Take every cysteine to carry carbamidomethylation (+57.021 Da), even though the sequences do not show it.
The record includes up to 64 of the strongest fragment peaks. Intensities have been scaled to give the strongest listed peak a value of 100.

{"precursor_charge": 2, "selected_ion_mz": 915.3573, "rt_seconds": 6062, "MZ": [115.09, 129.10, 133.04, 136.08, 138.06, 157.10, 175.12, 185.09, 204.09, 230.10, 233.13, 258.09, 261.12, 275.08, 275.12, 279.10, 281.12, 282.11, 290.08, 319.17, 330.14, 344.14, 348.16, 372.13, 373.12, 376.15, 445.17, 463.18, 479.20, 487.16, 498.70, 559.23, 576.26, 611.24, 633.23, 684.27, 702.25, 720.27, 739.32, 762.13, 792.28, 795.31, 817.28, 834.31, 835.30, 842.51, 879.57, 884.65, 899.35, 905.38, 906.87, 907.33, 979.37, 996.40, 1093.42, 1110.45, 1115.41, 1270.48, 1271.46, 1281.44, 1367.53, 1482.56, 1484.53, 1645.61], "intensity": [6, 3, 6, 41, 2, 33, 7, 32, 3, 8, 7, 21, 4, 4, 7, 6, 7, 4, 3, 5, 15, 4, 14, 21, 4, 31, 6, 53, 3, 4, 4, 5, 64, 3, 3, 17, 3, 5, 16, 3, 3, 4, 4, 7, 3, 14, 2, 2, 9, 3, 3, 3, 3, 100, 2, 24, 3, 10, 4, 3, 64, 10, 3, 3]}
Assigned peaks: y8 (996.40) | y11 (1367.53) | y5 (576.26) | b4 (463.18) | immonium Y (136.08) | a2 (157.10) | b2 (185.09) | internal PYD (376.15) | y9 (1110.45) | internal PC (258.09) | internal PCN (372.13) | y11^2 (684.27) | y6 (739.32) | b3-H2O (330.14) | b3 (348.16) | y12 (1482.56) | y10 (1270.48) | y7 (899.35) | internal PC-CO (230.10) | b7 (834.31) | internal PY-CO (233.13) | y1 (175.12) | b4-H2O (445.17) | immonium C(cam) (133.04) | internal YD (279.10) | b6 (720.27) | y3 (319.17) | y5-NH3 (559.23) | b7-NH3 (817.28) | y8^2 (498.70) | internal DPCN (487.16) | internal PY (261.12) | internal CN (275.08) | y13 (1645.61) | internal PCNPCY (792.28) | y4 (479.20) | y8-NH3 (979.37) | internal PYDPC (633.23) | b6-H2O (702.25) | y9-NH3 (1093.42)
Likeliest peptide: SPYDPCNPCYPCGSR 99%
PTMs: only the fixed ones
Molecular formula: C75H108N22O26S3
Calculated mass: 1828.6967 Da
Error: +1.8 ppm
Stretches of unproven order: S1-P2, G13-S14

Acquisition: In terms of species, the sample is from Homo sapiens. Sample conditions: material: ejaculated spermatozoa. Fragmentation type: HCD.